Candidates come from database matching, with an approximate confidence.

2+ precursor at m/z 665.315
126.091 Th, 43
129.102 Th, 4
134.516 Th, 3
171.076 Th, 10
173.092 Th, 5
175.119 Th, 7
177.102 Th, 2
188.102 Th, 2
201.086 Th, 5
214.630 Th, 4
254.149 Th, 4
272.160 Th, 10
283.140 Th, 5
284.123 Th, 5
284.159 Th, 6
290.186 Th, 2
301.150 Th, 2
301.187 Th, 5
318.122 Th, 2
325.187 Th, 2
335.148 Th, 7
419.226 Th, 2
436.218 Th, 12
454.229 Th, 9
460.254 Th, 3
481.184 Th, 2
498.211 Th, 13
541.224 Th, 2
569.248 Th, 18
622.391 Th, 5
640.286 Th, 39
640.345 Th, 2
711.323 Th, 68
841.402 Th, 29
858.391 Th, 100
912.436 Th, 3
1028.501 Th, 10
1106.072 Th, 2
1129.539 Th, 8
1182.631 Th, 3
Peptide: EATK[Acetyl]FAAAYC[Carbamidomethyl]R (99%)
Elemental formula: C58H88N16O18S
Theoretical neutral mass: 1328.6183 Da
Bond coverage: 9 of 10
Organism: Mus musculus
Annotated peaks: 126.091 immonium K(ac)-NH3; 173.092 a2; 175.119 y1; 201.086 b2; 254.149 internal TK[Acetyl]-H2O; 272.160 internal TK[Acetyl]; 284.123 b3-H2O; 301.150 b5-H2O^2; 318.122 y2-NH3; 335.148 y2; 419.226 internal TK[Acetyl]F; 454.229 b4-H2O; 460.254 internal K[Acetyl]FAA; 481.184 y3-NH3; 498.211 y3; 569.248 y4; 640.286 y5; 711.323 y6; 858.391 y7; 1028.501 y8; 1129.539 y9

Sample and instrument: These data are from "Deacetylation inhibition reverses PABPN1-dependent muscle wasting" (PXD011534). The sample was prepared from Mus musculus. Sample details: genotype: PABPN1 knockdown (shRNA); extract: acetyl-lysine peptide enrichment. The digestion used trypsin. The instrument in this experiment was Q Exactive.